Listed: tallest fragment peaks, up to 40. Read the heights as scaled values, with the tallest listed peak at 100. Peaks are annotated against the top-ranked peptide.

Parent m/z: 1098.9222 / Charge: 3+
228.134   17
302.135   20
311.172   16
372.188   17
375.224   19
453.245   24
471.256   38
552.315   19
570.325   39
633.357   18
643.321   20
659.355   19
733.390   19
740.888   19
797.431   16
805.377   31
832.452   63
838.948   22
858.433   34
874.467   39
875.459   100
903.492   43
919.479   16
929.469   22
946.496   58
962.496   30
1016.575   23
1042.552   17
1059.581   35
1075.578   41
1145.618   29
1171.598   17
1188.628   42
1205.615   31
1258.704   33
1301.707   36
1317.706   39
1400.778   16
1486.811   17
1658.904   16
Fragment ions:
375.22,y3
633.36,y5
875.46,y8
946.50,y9
1059.58,y10
1188.63,y11
1301.71,y12
1400.78,y13
228.13,b3
471.26,b6
570.33,b7
733.39,b8
962.50,b11
1075.58,b12
1317.71,b14
858.43,y8-17
929.47,y9-17
1042.55,y10-17
1171.60,y11-17
311.17,b4-18
453.25,b6-18
552.32,b7-18
302.14,internal TAE
Suggested sequence: VGATAAVYSAAILEYLTAEVLELAGNASK(carb)DLK - 40%
Observed mass: 3293.745 Da

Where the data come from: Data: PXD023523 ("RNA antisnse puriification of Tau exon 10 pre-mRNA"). Sample source (organism): Homo sapiens. enzyme=trypsin. The instrument in this experiment was Q Exactive HF; ions were fragmented by HCD.